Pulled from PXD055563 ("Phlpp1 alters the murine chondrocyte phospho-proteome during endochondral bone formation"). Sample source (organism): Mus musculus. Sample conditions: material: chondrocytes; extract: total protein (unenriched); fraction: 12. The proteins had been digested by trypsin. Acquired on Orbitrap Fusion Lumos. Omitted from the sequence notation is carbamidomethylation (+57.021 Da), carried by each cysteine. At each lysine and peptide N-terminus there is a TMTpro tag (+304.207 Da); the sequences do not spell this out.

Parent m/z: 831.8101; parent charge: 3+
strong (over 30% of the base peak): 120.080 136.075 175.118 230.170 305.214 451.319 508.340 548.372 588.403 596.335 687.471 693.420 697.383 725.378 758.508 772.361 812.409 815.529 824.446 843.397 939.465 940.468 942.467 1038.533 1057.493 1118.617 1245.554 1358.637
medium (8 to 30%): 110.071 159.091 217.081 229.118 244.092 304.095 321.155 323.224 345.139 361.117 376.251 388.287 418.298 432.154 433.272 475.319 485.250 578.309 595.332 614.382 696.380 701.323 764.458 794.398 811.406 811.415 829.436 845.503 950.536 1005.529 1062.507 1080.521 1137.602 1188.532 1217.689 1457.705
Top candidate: GLLVAGMGDVVNIWAGQGK
Certainty: high
Elemental formula: C100[13C]14H187N25[15N]4O30S | Calculated monoisotopic mass: 2492.4070 Da | Precursor error: +0.6 ppm | Intensity explained: 30% | Bond coverage: 12 of 18 | Protein's organism: Mus musculus | Neutral mass: 2492.408 Da | Stretches of unproven order: G1-L2, M7-D9, V11-I13, G16-Q17
Annotation:
451.319: y1
815.529: b6
687.471: b4
758.508: b5
508.340: y2
588.403: b3
693.420: y4
1118.617: b9
305.214: whole tag
764.458: y5
159.091: immonium W
475.319: b2
950.536: y6
304.095: internal MGD
361.117: internal GMGD
1217.689: b10
Probable second peptide in the scan: AGYTDQVVIGMDVAASEFYR/3 at m/z 832.75, with y1 175.118, b2 433.272, y3 485.250, b3 596.335, b4 697.383, y5 701.323, y6 772.361, b5 812.409, y7 843.397, b6 940.468, y8 942.467, y9 1057.493, y10 1188.532, y11 1245.554, y12 1358.637, y13 1457.705